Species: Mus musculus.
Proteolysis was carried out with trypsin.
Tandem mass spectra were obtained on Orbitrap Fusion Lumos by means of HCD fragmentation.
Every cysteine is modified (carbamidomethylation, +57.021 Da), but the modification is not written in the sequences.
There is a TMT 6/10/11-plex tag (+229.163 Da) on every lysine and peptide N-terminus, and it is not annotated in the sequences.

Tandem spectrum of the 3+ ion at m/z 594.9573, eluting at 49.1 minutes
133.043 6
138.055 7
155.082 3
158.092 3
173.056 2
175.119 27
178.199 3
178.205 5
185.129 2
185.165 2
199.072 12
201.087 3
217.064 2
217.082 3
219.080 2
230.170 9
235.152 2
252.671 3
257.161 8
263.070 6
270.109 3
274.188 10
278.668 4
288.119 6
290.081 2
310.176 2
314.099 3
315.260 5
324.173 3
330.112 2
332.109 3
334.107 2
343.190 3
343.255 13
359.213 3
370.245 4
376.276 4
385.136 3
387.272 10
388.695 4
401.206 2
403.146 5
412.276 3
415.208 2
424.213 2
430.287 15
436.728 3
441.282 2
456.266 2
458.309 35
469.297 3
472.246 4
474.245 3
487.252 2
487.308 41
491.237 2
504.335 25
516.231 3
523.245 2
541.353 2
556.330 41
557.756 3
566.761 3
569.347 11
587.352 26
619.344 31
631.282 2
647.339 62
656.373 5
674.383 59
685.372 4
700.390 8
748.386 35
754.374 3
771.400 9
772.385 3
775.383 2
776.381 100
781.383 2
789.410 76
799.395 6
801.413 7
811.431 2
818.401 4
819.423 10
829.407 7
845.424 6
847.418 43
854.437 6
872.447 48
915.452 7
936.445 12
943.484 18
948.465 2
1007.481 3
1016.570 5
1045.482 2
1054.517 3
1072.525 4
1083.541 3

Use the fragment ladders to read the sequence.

From precursor m/z 594.9573 and charge 3+, the neutral mass comes to 1781.850 Da.

Start at 19.018 (water plus a proton) and follow the y series from the C-terminus:
y1 175.119: +156.101 = R
y2 274.188: +99.069 = V
y3 387.272: +113.084 = L/I
y4 458.309: +71.037 = A
y5 587.352: +129.043 = E
y6 674.383: +87.031 = S
y7 789.410: +115.027 = D
y8 936.445: +147.035 = M(+15.99)
y9 1007.481: +71.036 = A
MH+ - last y ion: 775.38 = an unresolved gap

For the b series, read from the N-terminus and start from a proton (1.007):
b1 343.255: +342.248 = L/I with the terminal +229.16
b2 430.287: +87.032 = S
b3 487.308: +57.021 = G
b4 647.339: +160.031 = C(+57.02)
b5 776.381: +129.042 = E
b6 847.418: +71.037 = A

The peptide matched here is LSGCEAM[Oxidation]DSEALVR; its mass is calculated as 1781.849 Da. Note that the steps do not separate L from I.

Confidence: 99%
Assignments:
b5	776.381
y7	789.410
b4	647.339
y6	674.383
y8-CH4SO	872.447
b6	847.418
b3	487.308
a5	748.386
y4	458.309
a4	619.344
y1	175.119
y5	587.352
y9-CH4SO	943.484
b2	430.287
b1	343.255
y8	936.445
internal SE-H2O	199.072
y5-H2O	569.347
a6	819.423
y2	274.188
y3	387.272
tag ion	230.170
y7-H2O	771.400
y2-NH3	257.161
b6-H2O	829.407
internal SEA	288.119
imm C(cam)	133.043
internal M[Oxidation]D	263.070
internal DSEA	403.146
a1	315.260
y6-H2O	656.373
y3-NH3	370.245
y10-CH4SO	1072.525
internal SEA-H2O	270.109
y7-NH3	772.385
b3-H2O	469.297
y9	1007.481
y1-NH3	158.092
internal DSE	332.109
internal SE	217.082
internal EA	201.087
b2-H2O	412.276
internal DSE-H2O	314.099
internal AM[Oxidation]D	334.107
internal SEAL	401.206
internal CE	290.081
b8-CH4SO	1045.482
y4-NH3	441.282
internal AM[Oxidation]	219.080
internal AL	185.129